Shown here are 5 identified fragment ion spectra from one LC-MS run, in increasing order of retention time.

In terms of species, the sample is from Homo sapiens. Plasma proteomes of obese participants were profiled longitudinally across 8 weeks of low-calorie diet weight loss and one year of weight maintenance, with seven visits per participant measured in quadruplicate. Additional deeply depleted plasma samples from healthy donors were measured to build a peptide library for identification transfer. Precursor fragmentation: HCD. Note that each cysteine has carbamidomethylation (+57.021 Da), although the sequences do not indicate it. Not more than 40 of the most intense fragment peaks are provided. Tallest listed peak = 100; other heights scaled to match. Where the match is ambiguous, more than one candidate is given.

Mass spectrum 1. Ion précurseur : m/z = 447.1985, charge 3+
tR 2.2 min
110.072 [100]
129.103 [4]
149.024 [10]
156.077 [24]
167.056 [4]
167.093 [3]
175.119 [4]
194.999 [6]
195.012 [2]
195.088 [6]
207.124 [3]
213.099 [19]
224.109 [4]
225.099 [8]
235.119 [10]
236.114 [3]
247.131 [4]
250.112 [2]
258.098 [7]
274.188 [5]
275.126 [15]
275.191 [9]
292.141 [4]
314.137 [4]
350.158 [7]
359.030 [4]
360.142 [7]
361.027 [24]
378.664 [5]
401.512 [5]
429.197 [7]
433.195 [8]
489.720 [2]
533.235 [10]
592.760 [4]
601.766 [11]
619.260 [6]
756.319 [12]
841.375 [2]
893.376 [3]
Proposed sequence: HHSHEQHPHGH (99%)
From protein: Histidine-rich glycoprotein (HRG, P04196)
Neutral mass: 1338.574 Da
Residues the ladder does not order: E5-Q6
Labelled peaks: 110.072 Imm-H | 156.077 y1 | 213.099 y2 | 275.126 b2 | 756.319 b6 | 601.766 y10++ | 235.119 int(HP) | 533.235 y9++ | 225.099 int(HS) | 350.158 y3 | 429.197 y4-H2O | 195.088 y2-H2O | 401.512 y10+++ | 378.664 b6++ | 247.131 a2 | 292.141 int(PHG) | 224.109 y4++ | 592.760 b10++ | 893.376 b7 | 207.124 int(HP-CO) | 489.720 y8++ | 841.375 y7 | 250.112 b4++

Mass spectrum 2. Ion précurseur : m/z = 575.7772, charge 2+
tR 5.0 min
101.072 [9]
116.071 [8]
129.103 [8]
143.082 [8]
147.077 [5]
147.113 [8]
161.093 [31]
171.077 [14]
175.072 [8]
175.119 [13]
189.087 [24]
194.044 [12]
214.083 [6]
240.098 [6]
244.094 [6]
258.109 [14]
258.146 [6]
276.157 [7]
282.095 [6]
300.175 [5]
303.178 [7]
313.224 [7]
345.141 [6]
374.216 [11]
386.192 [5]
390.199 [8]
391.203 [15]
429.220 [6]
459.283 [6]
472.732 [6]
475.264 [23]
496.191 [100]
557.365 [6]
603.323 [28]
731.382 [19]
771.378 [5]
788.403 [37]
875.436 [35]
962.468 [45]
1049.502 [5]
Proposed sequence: TSSSGQQTAQR (99%)
From protein: Complement C3 (C3, P01024)
Neutral mass: 1149.540 Da
Residues the ladder does not order: none
Labelled peaks: 962.468 y9 | 788.403 y7 | 875.436 y8 | 161.093 a2 | 603.323 y5 | 189.087 b2 | 475.264 y4 | 731.382 y6 | 171.077 b2-H2O | 258.109 b3-H2O | 175.119 y1 | 374.216 y3 | 101.072 Imm-Q | 175.072 int(SS) | 303.178 y2 | 429.220 y8-H2O++ | 472.732 y9-H2O++ | 345.141 b4-H2O | 147.077 int(SS-CO) | 386.192 y7-NH3++ | 1049.502 y10 | 771.378 y7-NH3

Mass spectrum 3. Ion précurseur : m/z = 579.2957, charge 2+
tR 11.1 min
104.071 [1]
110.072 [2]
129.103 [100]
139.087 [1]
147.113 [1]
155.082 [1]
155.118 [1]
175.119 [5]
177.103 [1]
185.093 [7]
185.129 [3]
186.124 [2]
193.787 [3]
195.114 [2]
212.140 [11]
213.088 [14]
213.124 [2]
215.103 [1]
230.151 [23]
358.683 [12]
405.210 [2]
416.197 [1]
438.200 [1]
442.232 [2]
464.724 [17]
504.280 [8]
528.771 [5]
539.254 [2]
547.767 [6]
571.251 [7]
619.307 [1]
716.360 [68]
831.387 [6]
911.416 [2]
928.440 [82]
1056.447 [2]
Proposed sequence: TKPDPDVTER (99%)
From protein: Hemopexin (HPX, P02790)
Neutral mass: 1156.577 Da
Residues the ladder does not order: T8-E9
Labelled peaks: 928.440 y8 | 716.360 y6 | 230.151 b2 | 464.724 y8++ | 213.088 int(PD) | 358.683 y6++ | 212.140 b2-H2O | 504.280 y4 | 185.093 int(PD-CO) | 831.387 y7 | 175.119 y1 | 528.771 y9++ | 442.232 b4 | 405.210 y3 | 213.124 b2-NH3 | 911.416 y8-NH3 | 215.103 int(DV) | 416.197 y7++ | 619.307 y5

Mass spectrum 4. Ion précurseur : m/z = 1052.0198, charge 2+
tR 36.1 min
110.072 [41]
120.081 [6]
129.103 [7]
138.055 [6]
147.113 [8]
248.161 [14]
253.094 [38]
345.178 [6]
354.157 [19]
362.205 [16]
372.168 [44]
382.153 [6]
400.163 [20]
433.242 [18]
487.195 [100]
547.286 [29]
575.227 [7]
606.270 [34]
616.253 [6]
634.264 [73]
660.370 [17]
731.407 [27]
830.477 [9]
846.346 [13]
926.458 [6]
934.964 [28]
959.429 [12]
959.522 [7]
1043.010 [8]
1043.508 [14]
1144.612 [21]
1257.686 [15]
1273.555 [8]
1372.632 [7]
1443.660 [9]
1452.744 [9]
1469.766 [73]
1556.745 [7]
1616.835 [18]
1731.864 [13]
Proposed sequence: SFHDFPDLGQEVALNANTK (99%)
From protein: Apolipoprotein B-100 (APOB, P04114)
Neutral mass: 2102.025 Da
Residues the ladder does not order: S1-F2, P6-D7, G9-Q10
Labelled peaks: 487.195 b4 | 1469.766 y14 | 634.264 b5 | 372.168 b3 | 110.072 Imm-H | 253.094 int(HD) | 606.270 a5 | 547.286 y5 | 934.964 y17++ | 731.407 y7 | 400.163 int(FHD) | 354.157 b3-H2O | 433.242 y4 | 1616.835 y15 | 660.370 y6 | 362.205 y3 | 1257.686 y12 | 1043.508 precursor-NH3++ | 248.161 y2 | 846.346 b7 | 1731.864 y16 | 959.429 b8 | 830.477 y8 | 1443.660 b13 | 1452.744 y14-NH3 | 147.113 y1 | 1043.010 precursor-H2O++ | 1273.555 b11 | 959.522 y9 | 129.103 y1-H2O | 1556.745 b14 | 1372.632 b12 | 120.081 Imm-F | 926.458 y17-NH3++ | 616.253 b5-H2O | 345.178 y3-NH3

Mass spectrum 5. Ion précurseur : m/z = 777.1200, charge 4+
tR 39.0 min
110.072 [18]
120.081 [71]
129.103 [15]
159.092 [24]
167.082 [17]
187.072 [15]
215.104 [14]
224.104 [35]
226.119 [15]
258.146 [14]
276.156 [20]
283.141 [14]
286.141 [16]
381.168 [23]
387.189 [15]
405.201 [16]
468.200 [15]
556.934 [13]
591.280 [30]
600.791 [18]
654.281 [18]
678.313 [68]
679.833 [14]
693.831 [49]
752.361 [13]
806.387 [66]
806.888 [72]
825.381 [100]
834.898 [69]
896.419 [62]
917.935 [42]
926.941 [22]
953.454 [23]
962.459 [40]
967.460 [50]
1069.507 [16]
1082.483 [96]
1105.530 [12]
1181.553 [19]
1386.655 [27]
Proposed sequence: GWHSWPIAHQWPQGPSAVDAAFSWEEK isolated at M+1 (90%)
From protein: Hemopexin (HPX, P02790)
Neutral mass: 3104.451 Da (M+1 peak)
Residues the ladder does not order: G1-H3, P6-Q10, P12-Q13, P15-S16, E26-K27
Labelled peaks: 825.381 y6 | 1082.483 y9 | 806.888 b13++ 13C | 120.081 Imm-F | 834.898 b14++ | 678.313 y5 | 806.387 b13++ | 896.419 y7 | 967.460 y8 | 693.831 b11++ | 917.935 b16-H2O++ | 962.459 b17++ | 591.280 y4 | 1386.655 b11 | 159.092 Imm-W | 381.168 b3 | 953.454 b17-H2O++ | 926.941 b16++ | 276.156 y2 | 1181.553 y10 | 110.072 Imm-H | 600.791 b10++ | 654.281 b5 | 1069.507 b19++ | 286.141 int(AVD) | 405.201 y3 | 129.103 y1-H2O | 468.200 b4 | 187.072 int(DA) | 226.119 int(PQ) | 387.189 y3-H2O | 258.146 y2-H2O | 215.104 int(VD) | 283.141 int(PQG) | 556.934 b14+++